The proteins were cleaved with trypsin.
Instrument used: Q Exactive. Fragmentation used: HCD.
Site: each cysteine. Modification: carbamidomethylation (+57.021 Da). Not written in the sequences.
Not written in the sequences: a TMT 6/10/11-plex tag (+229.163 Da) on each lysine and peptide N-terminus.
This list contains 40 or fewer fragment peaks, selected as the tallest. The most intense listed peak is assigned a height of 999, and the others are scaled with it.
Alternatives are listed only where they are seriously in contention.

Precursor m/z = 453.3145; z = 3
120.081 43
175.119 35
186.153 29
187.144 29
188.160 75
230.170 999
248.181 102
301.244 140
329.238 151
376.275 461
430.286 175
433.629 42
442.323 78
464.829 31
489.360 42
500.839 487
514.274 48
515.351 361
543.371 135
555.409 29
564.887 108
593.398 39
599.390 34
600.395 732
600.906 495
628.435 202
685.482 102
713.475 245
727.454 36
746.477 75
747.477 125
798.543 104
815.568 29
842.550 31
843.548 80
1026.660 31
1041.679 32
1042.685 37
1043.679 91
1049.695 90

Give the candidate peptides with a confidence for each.
VTLGLIRK (99%)

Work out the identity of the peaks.
230.17 [whole tag] | 301.24 [a1+] | 329.24 [b1+] | 376.28 [y1+] | 430.29 [b2+] | 464.83 [y6++] | 515.35 [y7++] | 543.37 [b3+] | 600.40 [b4+] | 628.44 [y3-NH3+] | 685.48 [a5+] | 713.48 [b5+] | 798.54 [y5-NH3+] | 815.57 [y5+]

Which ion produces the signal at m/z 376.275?
The ion at m/z 376.275 is y1+, corresponding to the last residue (K), charge 1+.

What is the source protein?
Exosome complex component RRP40 (EXOSC3, Q9NQT5), residues 202 to 209.

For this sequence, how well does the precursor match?
By calculation the m/z is 453.3147, which means an error of -0.4 ppm.

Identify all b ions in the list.
b1, b2, b3, b4 and b5.